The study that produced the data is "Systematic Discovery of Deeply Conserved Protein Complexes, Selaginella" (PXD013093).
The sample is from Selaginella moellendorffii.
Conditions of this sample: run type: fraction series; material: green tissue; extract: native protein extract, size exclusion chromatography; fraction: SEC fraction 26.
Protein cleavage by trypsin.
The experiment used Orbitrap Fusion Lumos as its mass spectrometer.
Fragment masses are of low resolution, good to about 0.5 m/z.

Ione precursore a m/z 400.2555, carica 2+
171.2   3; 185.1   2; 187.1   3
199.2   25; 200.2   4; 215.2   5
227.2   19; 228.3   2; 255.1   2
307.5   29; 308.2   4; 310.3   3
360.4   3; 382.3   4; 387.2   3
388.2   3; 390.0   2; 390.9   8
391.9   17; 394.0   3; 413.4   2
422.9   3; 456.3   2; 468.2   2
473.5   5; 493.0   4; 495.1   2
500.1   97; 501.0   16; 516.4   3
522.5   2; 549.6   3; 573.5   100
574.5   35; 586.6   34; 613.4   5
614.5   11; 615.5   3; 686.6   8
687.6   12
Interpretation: ILGEIVR
Match confidence: highly likely, 90%
Formula: C36H66N10O10; Mass error: +0.1 ppm; Explained intensity: 39%; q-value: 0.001; Order taken from the database: I5-R7
Matched peaks: 516.4 [y4]; 573.5 [y5]; 686.6 [y6]; 227.2 [b2]; 413.4 [b4]; 199.2 [a2]; 574.5 [y5 13C]